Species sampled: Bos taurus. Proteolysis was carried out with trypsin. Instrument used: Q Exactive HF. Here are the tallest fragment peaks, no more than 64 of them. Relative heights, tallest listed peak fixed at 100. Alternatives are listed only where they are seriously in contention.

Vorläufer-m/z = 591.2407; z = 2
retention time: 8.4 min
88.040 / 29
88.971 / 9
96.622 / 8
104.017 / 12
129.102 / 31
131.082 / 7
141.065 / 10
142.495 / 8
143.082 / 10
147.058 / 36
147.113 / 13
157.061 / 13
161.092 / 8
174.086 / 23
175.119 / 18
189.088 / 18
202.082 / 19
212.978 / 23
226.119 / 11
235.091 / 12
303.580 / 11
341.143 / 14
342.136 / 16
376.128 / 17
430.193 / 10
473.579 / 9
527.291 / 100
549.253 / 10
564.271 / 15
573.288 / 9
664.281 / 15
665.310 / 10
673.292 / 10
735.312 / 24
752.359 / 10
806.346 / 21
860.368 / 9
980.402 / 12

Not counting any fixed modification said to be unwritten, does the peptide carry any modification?
Yes, as follows: propionamide on C3.

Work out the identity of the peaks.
{"y2 +TD": 235.091, "y5 +DKA": 549.253, "y6 +D": 664.281, "y7 +A": 735.312, "y8 +A": 806.346, "y9 +C[+71.0371]": 980.402, "b2 +NS": 202.082, "b3 +C[+71.0371]": 376.128, "a2": 174.086, "internal-ADDK": 430.193, "Imm-D": 88.040}

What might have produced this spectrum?
NSC[+71.0371]AADDKATD
ID confidence: 99%

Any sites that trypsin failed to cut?
1; cleavage was missed after K8.